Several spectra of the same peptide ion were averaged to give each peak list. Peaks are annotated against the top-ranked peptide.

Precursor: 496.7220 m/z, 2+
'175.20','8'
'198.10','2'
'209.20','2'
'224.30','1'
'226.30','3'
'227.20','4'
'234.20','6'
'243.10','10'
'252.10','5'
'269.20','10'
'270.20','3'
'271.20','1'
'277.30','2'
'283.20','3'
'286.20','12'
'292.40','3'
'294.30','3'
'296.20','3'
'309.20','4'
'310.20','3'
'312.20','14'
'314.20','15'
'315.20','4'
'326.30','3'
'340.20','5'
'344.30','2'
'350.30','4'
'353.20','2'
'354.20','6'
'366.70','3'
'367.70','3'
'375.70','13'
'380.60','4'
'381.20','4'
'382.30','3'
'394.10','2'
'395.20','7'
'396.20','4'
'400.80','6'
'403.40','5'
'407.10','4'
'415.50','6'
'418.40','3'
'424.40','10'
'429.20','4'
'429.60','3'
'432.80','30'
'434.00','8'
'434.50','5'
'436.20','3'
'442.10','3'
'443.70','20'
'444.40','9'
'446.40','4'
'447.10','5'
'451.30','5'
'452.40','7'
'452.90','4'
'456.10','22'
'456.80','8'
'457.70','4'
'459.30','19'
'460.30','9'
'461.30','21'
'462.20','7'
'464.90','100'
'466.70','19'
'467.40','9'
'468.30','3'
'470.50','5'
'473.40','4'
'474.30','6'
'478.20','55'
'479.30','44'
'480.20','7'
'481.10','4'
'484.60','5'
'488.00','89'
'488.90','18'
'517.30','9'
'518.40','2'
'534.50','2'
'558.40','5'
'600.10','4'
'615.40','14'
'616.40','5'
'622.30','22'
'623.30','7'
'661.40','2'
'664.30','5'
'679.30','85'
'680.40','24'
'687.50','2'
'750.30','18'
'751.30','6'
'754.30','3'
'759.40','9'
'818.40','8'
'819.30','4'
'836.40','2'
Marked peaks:
175.20 → y1
312.20 → y2
459.30 → y3
622.30 → y4
679.30 → y5
750.30 → y6
375.70 → y6²⁺
432.80 → y7²⁺
461.30 → y8²⁺
243.10 → b3
314.20 → b4
818.40 → b8
296.20 → b4-H2O
353.20 → b5-H2O
354.20 → b5-NH3
517.30 → b6-NH3
664.30 → b7-NH3
286.20 → a4
488.00 → prec-H2O²⁺
518.40 → b6-NH3 M+1
623.30 → y4 M+1
680.40 → y5 M+1
751.30 → y6 M+1
819.30 → b8 M+1
Rank 1: AGNAGYM[Oxidation]HR (high, 99%)
Modifications: oxidation on M7; Chemical formula: C40H61N15O13S; Calculated monoisotopic mass: 991.4294 Da; Residues the ladder does not order: none

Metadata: Sample: Schizosaccharomyces pombe. Fragmentation technique: CID. Expect fragment mass errors of up to 0.5 m/z.